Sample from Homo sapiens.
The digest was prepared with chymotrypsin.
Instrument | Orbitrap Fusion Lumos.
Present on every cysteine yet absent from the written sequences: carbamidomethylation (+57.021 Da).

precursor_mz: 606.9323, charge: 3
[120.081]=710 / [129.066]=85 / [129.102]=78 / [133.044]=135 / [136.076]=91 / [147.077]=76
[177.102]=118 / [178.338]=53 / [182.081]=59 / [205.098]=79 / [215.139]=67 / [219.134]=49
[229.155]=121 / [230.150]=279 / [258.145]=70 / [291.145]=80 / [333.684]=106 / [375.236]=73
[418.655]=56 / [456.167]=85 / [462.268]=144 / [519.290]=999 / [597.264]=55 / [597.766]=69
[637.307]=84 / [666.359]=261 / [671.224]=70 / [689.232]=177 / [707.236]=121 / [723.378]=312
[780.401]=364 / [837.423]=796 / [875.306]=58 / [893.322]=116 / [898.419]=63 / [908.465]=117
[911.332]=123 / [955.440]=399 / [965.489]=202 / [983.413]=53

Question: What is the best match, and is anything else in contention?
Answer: SSCGGGGGSFGAGGGFGSRSL 99%

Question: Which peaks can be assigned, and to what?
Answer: 120.08 [imm F]; 129.07 [int GA]; 133.04 [imm C(cam)]; 147.08 [a2+]; 177.10 [int FG-CO]; 205.10 [int FG]; 219.13 [y2+]; 333.68 [y6++]; 375.24 [y3+]; 462.27 [y4+]; 519.29 [y5+]; 666.36 [y6+]; 689.23 [b9-H2O+]; 707.24 [b9+]; 723.38 [y7+]; 780.40 [y8+]; 837.42 [y9+]; 893.32 [b11-H2O+]; 908.47 [y10+]; 911.33 [b11+]; 965.49 [y11+]